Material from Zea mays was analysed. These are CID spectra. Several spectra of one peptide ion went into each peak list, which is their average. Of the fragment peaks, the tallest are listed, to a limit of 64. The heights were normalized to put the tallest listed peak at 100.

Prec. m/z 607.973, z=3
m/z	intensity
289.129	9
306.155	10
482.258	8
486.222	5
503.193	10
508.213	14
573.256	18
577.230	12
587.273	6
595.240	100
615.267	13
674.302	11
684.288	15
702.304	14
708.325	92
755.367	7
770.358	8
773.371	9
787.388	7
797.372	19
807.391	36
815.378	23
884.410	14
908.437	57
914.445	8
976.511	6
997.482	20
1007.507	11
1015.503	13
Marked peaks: y(2)-NH3 (289.129), y(2) (306.155), b(4) (486.222), y(4) (508.213), y(5)-H2O (577.230), a(5) (587.273), y(5) (595.240), b(5) (615.267), a(6) (674.302), b(6)-H2O (684.288), b(6) (702.304), y(6) (708.325), a(7) (787.388), b(7)-H2O (797.372), y(7) (807.391), b(7) (815.378), y(8) (908.437), b(8) (914.445), b(9)-H2O (997.482), y(9) (1007.507), b(9) (1015.503)
Call: LEGWESLVTVISSDMR (prob. 99%)
Elemental formula: C79H128N20O27S
Intensity explained: 86%
Residues the ladder does not order: L1-W4, S13-D14, M15-R16